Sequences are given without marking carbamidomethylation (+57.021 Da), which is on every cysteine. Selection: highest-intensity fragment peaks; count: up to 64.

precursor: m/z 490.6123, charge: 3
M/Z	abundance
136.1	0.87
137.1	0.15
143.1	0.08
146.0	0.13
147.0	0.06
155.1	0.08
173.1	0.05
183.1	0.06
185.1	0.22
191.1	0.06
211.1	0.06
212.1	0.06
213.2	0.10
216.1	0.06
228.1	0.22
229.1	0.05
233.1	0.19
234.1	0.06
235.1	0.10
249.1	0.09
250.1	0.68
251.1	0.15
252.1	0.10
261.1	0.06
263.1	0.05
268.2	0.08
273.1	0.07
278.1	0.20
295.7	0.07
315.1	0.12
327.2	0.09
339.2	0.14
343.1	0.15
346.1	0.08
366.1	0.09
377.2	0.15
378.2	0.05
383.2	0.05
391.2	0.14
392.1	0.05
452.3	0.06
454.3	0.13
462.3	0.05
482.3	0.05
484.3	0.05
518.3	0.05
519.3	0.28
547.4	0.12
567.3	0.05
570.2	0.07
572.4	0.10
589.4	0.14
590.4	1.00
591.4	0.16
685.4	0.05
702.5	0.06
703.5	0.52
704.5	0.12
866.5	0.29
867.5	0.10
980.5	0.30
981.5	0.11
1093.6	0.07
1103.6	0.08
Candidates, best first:
- NYVLNYLATR[+10.0083]PK[+8.0142], probability 99%
Modified residues: a heavy SILAC label on R10 and a heavy SILAC label on K12
Mass error: -0.4 ppm
Bond coverage: 9 of 11
Source protein: Exportin-7 (XPO7, Q9UIA9)
Protein positions: 88-99
Neutral mass: 1468.815 Da
Order taken from the database: N1-Y2, T9-R10
Labelled peaks:
mz,ion
136.1,imm. Y
155.1,y1
235.1,y2-NH3 or y6^3
250.1,a2
252.1,y2
261.1,b2-NH3
278.1,b2
295.7,y5^2
377.2,b3
378.2,b3 isotope
462.3,a4
519.3,y4
547.4,y9^2
572.4,y5-H2O
590.4,y5
591.4,y5 isotope
685.4,y6-H2O
703.5,y6
704.5,y6 isotope
866.5,y7
867.5,y7 isotope
980.5,y8
981.5,y8 isotope
1093.6,y9

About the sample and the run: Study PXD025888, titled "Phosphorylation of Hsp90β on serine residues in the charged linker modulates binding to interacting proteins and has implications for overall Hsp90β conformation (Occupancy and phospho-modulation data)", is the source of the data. Organism(s): Homo sapiens. Mass spectrometer: Orbitrap Fusion. Fragment m/z values are accurate only to about 0.5.